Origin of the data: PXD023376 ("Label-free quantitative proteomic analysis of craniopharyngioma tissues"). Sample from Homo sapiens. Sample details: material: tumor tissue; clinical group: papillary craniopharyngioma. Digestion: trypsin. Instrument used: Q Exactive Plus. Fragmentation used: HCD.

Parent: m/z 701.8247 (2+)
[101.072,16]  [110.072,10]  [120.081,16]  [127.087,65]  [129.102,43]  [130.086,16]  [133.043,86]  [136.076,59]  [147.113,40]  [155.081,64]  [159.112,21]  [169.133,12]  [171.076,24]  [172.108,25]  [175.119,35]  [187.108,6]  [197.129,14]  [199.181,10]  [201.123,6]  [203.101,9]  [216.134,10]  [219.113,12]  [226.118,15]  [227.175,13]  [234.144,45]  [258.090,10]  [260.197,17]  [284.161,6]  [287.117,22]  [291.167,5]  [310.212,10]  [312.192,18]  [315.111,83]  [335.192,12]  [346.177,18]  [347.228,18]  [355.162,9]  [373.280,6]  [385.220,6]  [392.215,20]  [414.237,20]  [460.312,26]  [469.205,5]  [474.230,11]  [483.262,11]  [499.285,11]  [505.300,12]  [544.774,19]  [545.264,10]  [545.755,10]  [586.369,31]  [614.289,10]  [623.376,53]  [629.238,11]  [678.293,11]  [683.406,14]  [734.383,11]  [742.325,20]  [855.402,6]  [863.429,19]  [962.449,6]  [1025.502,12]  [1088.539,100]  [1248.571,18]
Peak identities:
immonium Q 101.072
a(2) 127.087
y(1)-H2O 129.102
y(1)-NH3 130.086
immonium C(cam) 133.043
y(1) 147.113
b(2) 155.081
int. II-CO 199.181
int. IS 201.123
y(2)-H2O 216.134
int. PQ 226.118
int. II 227.175
y(2) 234.144
int. PC(+57.02) 258.090
a(3) 287.117
b(3) 315.111
y(3) 347.228
int. PQE 355.162
y(4) 460.312
int. PQEN 469.205
y(9)^2 544.774
int. PQENC(+57.02) 629.238
y(6) 734.383
y(7) 863.429
y(9) 1088.539
y(10) 1248.571
Proposed peptide: GPC(+57.02)PQENC(+57.02)IISK [secure, 99%]
Modifications: carbamidomethylation on C3 and carbamidomethylation on C8
Elemental formula: C57H95N17O20S2
Calculated monoisotopic mass: 1401.6381 Da
Mass error: -2.3 ppm
Explained intensity: 56%
Bonds covered: 8 of 11
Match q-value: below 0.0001
Protein match: Calcium-activated chloride channel regulator 2 (CLCA2, Q9UQC9)
Position in protein: 209-220
Organism: Homo sapiens
Observed mass: 1401.635 Da
Order not shown by the fragments: G1-P2, P4-Q5, N7-C8